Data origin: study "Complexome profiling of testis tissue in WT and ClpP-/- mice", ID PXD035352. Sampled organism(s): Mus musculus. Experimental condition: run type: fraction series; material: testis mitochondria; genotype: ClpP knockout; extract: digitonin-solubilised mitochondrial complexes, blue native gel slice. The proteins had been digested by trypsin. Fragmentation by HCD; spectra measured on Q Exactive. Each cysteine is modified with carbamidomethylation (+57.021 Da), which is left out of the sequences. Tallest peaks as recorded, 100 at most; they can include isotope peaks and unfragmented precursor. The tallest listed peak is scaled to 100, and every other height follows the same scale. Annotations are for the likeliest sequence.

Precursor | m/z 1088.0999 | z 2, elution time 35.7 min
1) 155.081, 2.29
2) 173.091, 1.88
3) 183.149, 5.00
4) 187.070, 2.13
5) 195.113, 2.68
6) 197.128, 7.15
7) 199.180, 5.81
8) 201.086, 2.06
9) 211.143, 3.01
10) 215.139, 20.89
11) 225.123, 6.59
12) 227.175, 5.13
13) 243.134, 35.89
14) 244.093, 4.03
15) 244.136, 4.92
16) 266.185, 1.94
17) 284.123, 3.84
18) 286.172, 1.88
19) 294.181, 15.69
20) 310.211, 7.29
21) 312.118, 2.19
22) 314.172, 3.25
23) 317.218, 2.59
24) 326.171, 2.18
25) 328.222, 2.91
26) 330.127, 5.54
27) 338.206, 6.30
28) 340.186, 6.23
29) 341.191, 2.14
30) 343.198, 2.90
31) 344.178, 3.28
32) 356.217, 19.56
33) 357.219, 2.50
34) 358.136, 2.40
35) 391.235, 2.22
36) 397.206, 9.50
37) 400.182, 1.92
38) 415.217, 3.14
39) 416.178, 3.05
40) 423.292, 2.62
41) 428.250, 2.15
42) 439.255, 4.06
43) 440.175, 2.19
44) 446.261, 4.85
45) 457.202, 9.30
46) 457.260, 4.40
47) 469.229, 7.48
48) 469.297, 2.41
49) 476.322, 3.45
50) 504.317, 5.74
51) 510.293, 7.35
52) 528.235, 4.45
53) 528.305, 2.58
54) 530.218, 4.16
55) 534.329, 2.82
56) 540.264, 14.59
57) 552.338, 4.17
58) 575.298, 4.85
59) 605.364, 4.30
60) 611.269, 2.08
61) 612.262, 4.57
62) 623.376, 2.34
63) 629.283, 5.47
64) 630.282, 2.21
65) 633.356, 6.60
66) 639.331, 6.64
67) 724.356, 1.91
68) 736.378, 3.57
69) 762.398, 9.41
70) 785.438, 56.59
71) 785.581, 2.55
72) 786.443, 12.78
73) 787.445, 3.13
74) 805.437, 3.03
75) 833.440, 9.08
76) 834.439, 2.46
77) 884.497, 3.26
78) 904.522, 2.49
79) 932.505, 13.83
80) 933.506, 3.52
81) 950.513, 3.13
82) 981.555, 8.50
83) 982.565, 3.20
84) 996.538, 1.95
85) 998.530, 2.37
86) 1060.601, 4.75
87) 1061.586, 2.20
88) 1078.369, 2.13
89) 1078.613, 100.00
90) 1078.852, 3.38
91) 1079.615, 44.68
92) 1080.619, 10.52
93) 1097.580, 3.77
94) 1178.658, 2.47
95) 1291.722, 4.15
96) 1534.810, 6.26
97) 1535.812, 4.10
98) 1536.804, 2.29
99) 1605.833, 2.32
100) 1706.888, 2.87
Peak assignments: [(317.218, "y3 +AVK"), (446.261, "y4 +E"), (575.298, "y5 +E"), (785.438, "y7 +PI"), (884.497, "y8 +V"), (981.555, "y9 +P"), (1078.613, "y10 +P"), (1291.722, "y12 +NV"), (1534.810, "y15 +GGE"), (1605.833, "y16 +A"), (1706.888, "y17 +T"), (243.134, "b2 +EL"), (356.217, "b3 +I"), (469.297, "b4 +I"), (1097.580, "b11"), (428.250, "y4-H2O"), (1060.601, "y10-H2O"), (1061.586, "y10-NH3"), (225.123, "b2-H2O"), (338.206, "b3-H2O"), (552.338, "b5-H2O"), (623.376, "b6-H2O"), (215.139, "a2"), (328.222, "a3"), (155.081, "internal-TA-H2O"), (173.091, "internal-TA"), (183.149, "internal-PI-CO"), (187.070, "internal-GE"), (195.113, "internal-PP"), (197.128, "internal-VP"), (199.180, "internal-LI-CO"), (201.086, "internal-EA"), (211.143, "internal-PI"), (227.175, "internal-LI"), (244.093, "internal-EN"), (294.181, "internal-VPP"), (310.211, "internal-VPI"), (312.118, "internal-EEA-H2O"), (330.127, "internal-EEA"), (340.186, "internal-PIE"), (343.198, "internal-ITAG"), (358.136, "internal-GGEN"), (391.235, "internal-PPVP"), (400.182, "internal-GENV"), (439.255, "internal-VPIE"), (469.229, "internal-PIEE"), (504.317, "internal-PPVPI"), (540.264, "internal-PIEEA"), (633.356, "internal-PPVPIE"), (639.331, "internal-PIEEAV"), (244.136, "b2 13C"), (341.191, "internal-PIE 13C"), (357.219, "b3 13C"), (786.443, "y7 13C"), (787.445, "y7 13C2"), (982.565, "y9 13C"), (1079.615, "y10 13C"), (1080.619, "y10 13C2"), (1535.812, "y15 13C"), (1536.804, "y15 13C2")]
Ranking:
1) ELIITAGGENVPPVPIEEAVK: 0.99
Modified residues: none; Chemical formula: C98H163N23O32; Theoretical neutral mass: 2174.1835 Da; Precursor error: +0.8 ppm; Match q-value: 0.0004; Source protein: Long-chain-fatty-acid--CoA ligase ACSBG1 (Acsbg1, Q99PU5); Precursor neutral mass: 2174.185 Da; Order not shown by the fragments: E1-L2, G7-E9, N10-V11, P15-I16, A19-K21